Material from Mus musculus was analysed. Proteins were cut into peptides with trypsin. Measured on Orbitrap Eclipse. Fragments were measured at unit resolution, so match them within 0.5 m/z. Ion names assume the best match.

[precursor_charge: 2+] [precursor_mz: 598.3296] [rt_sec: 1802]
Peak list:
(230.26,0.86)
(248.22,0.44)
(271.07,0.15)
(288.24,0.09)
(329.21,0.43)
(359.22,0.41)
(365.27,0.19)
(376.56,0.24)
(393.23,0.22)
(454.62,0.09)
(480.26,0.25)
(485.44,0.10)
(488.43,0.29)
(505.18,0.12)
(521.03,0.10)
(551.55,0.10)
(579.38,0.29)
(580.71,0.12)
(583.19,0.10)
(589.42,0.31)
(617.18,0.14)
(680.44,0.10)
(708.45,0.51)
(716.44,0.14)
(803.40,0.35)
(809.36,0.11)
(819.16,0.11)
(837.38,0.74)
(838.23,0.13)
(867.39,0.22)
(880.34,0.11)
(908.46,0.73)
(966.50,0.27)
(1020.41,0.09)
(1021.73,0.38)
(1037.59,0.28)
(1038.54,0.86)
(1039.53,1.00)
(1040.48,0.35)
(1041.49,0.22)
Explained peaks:
288.24  y2
359.22  y3
488.43  y4
617.18  y5
716.44  y6
803.40  y7
393.23  b1
480.26  b2
579.38  b3
708.45  b4
837.38  b5
908.46  b6
365.27  a1
589.42  precursor-H2O++
838.23  b5 iso1
Top candidate: [+229.1629]-YSVEEALR
Assignment confidence: high, 99%
Error: -0.1 ppm | Bond coverage: 6 of 7 | Precursor neutral mass: 1194.645 Da